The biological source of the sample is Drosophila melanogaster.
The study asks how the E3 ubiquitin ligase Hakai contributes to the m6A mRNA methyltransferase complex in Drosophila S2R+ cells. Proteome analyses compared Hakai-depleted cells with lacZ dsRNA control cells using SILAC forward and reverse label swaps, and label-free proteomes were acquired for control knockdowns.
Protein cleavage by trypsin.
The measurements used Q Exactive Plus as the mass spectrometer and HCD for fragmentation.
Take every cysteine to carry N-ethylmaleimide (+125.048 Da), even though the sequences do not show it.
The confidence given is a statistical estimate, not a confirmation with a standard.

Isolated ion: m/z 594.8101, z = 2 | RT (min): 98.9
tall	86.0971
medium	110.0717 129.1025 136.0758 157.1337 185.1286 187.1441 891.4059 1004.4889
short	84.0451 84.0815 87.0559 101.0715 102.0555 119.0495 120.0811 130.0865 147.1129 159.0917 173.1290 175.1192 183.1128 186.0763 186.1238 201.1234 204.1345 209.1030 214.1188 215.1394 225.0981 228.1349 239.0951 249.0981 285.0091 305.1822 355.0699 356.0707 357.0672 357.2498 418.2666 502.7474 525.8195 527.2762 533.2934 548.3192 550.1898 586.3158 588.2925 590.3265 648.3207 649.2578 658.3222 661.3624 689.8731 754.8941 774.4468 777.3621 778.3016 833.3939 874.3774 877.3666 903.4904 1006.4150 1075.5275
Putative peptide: IAINEDDITGK
Assignment confidence: 99%
Modifications: none
Calculated mass: 1187.6034 Da
Mass error: +1.9 ppm
Matched intensity: 62%
Cleavages seen: 10 of 10
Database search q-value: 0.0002
Neutral mass: 1187.606 Da
Residues whose order the peaks leave open: none
Marked peaks:
| m/z | ion |
|---|---|
| 84.05 | Imm-E-H2O |
| 84.08 | Imm-K-NH3 |
| 86.10 | Imm-L/I |
| 87.06 | Imm-N |
| 102.06 | Imm-E |
| 129.10 | y1-H2O |
| 130.09 | y1-NH3 |
| 147.11 | y1 |
| 157.13 | a2 |
| 185.13 | b2 |
| 186.12 | y2-H2O |
| 187.14 | int(IT-CO) |
| 204.13 | y2 |
| 215.14 | int(IT) |
| 228.13 | int(IN) |
| 305.18 | y3 |
| 418.27 | y4 |
| 502.75 | y9++ |
| 533.29 | y5 |
| 648.32 | y6 |
| 777.36 | y7 |
| 874.38 | y8-NH3 |
| 891.41 | y8 |
| 1004.49 | y9 |
| 1075.53 | y10 |